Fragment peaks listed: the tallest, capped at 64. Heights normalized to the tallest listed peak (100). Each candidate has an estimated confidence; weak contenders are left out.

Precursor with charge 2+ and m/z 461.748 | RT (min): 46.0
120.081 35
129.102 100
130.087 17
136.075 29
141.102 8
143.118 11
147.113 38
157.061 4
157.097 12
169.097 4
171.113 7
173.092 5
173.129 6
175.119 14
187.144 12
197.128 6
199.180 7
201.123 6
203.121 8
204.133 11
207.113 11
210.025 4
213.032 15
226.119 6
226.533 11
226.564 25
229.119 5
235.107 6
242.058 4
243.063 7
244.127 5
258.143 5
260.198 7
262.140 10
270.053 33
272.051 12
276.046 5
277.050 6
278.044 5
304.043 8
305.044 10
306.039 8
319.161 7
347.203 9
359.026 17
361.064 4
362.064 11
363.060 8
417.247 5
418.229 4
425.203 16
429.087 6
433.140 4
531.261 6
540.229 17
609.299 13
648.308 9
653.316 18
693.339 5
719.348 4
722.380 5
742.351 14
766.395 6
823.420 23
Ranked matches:
1. VGIIDYDK: confident, 99%
PTMs: none
Elemental formula: C42H67N9O14
Calculated mass: 921.4807 Da
Protein: Short-chain dehydrogenase (Ferpe_0485, H9UAT0)
Measured neutral mass: 921.481 Da
Assignments:
mz,ion
129.102,a(2)
130.087,y(1)-NH3
136.075,Y immonium
147.113,y(1)
157.097,b(2)
244.127,y(2)-H2O
262.140,y(2)
425.203,y(3)
540.229,y(4)
653.316,y(5)
766.395,y(6)
823.420,y(7)

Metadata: Material from Fervidobacterium pennivorans DSM 9078 was analysed. The sample: strain: DSM 9078; genome: CP003260. Cleaved with trypsin. The peptides were measured on Orbitrap Exploris 480.